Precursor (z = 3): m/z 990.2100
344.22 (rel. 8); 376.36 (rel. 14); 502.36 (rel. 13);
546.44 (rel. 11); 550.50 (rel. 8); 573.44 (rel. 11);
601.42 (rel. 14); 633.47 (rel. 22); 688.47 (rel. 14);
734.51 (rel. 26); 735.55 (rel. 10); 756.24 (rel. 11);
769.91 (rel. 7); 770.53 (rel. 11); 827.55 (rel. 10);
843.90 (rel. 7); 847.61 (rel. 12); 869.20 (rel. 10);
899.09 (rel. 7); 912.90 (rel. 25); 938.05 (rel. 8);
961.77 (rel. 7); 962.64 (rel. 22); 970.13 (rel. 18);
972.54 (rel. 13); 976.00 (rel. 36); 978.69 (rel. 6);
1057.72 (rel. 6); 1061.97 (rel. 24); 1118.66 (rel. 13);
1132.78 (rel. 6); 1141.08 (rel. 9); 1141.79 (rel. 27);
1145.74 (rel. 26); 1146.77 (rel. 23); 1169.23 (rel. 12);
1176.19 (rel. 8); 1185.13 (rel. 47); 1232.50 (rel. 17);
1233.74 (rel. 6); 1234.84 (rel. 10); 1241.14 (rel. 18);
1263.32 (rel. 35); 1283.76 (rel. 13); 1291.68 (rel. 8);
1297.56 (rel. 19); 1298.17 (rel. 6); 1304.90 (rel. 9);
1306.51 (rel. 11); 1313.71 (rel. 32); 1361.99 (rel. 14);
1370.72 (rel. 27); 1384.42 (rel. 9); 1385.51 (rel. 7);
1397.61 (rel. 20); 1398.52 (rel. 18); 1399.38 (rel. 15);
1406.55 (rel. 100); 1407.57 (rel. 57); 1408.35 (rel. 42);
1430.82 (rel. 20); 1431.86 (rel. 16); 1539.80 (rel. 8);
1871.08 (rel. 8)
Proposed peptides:
  (+229.16)-NTGVSPASRPSPGTPTSPSNLTSGLK(+229.16) (confidence 0.99)
Mods: a TMT 6/10/11-plex tag on the N-terminus and a TMT 6/10/11-plex tag on K26; Formula: C121[13C]8H216N34[15N]2O43; Calculated monoisotopic mass: 2967.6031 Da; Bond coverage: 15 of 25; Source protein: Regulation of nuclear pre-mRNA domain-containing protein 2 (RPRD2, Q5VT52); Location: 469-494; Precursor neutral mass: 2967.608 Da
Peaks accounted for: b1 at 344.22, y1 at 376.36, b3 at 502.36, y3 at 546.44, b9 2+ at 550.50, a4 or y9 2+ at 573.44, b4 at 601.42, y4 at 633.47, b5 at 688.47, y5 at 734.51, y5 13C at 735.55, b14 2+ at 769.91, y15 2+ at 843.90, y6 at 847.61, b16 2+ at 869.20, b17 2+ at 912.90, y7 at 961.77, b20 2+ at 1061.97, y21 2+ at 1141.08, y9 at 1145.74, y9 13C at 1146.77, y22 2+ at 1185.13, b11 at 1283.76, b25 2+ at 1297.56, y12 at 1430.82, y12 13C at 1431.86

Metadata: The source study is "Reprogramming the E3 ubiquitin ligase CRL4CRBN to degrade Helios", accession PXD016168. The origin of the sample is Homo sapiens. Recorded for this sample: run type: fraction series; strain: Jurkat; material: cells; health: T-cell acute lymphoblastic leukemia cell line; time: 4 hours; tmt channels: vehicle (DMSO) x3, ALV1 1 µM, ALV2 1 µM; fraction: 24. Proteins were proteolysed with trypsin. Tandem mass spectra were obtained on Orbitrap Fusion Lumos by means of CID fragmentation. Fragment m/z values are accurate only to about 0.5.